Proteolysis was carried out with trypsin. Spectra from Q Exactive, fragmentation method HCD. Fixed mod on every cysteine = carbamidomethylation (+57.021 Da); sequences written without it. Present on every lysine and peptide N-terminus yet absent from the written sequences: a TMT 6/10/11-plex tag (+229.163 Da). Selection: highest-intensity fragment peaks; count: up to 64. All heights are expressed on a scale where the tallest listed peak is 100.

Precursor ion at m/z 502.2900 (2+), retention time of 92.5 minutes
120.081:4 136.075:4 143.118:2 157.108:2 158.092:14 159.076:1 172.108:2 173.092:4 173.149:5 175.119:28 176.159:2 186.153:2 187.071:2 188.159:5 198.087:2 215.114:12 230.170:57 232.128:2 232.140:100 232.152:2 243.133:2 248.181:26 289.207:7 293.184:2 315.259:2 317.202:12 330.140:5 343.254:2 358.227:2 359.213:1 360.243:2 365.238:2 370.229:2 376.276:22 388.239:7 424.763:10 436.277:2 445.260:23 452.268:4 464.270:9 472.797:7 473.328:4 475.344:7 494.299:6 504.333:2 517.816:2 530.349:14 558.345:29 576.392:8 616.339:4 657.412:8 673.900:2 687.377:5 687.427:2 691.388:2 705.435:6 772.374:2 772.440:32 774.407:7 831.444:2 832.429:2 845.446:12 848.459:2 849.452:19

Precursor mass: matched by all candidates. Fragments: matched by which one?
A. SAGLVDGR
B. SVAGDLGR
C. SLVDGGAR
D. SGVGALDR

A.

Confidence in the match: very high
Peak labels:
ion	m/z
y1	175.119
y2	232.140
y6	616.339
y7	687.377
b1	317.202
b2	388.239
b3	445.260
b4	558.345
b5	657.412
b6	772.440
y1-H2O	157.108
y1-NH3	158.092
y2-NH3	215.114
y3-NH3	330.140
b2-H2O	370.229
a1	289.207
a2	360.243
a4	530.349
intact tag	230.170